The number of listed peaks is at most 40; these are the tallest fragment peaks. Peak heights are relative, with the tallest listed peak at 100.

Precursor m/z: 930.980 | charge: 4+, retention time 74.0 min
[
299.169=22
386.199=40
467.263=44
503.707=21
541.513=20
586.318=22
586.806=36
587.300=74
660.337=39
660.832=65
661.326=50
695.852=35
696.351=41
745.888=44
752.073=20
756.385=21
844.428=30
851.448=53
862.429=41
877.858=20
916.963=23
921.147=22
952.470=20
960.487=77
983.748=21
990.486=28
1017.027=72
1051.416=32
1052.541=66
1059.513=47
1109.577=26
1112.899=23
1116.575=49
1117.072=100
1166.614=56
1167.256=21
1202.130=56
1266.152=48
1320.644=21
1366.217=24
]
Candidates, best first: {"(+57.02)-GIGTVTFEQSIEAVQAISMFNGQLLFDRPMHVK": "long shot"}
Measured neutral mass: 3719.891 Da
Ion assignments:
mz,ion
1117.072,y19^2 13C
960.487,y16^2
1017.027,y17^2
1052.541,y18^2
851.448,y14^2
1116.575,y19^2
1266.152,y22^2
1059.513,b10-H2O
467.263,b5-H2O
862.429,b8
386.199,b4
844.428,y22^3
990.486,b9
1366.217,y24^2
916.963,y15^2
299.169,int AVQ
586.318,b6

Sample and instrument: Material from Homo sapiens was analysed. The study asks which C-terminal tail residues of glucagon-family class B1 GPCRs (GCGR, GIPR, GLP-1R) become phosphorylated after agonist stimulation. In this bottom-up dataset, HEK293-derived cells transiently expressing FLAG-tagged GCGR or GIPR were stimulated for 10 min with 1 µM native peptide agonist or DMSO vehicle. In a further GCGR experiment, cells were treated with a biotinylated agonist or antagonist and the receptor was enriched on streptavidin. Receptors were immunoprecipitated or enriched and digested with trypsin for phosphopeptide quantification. Sample details: strain: FreeStyle 293-F; material: cells; treatment: biotinylated GCGR antagonist; dose: 1 µM; time: 10 min. The sample was digested using trypsin.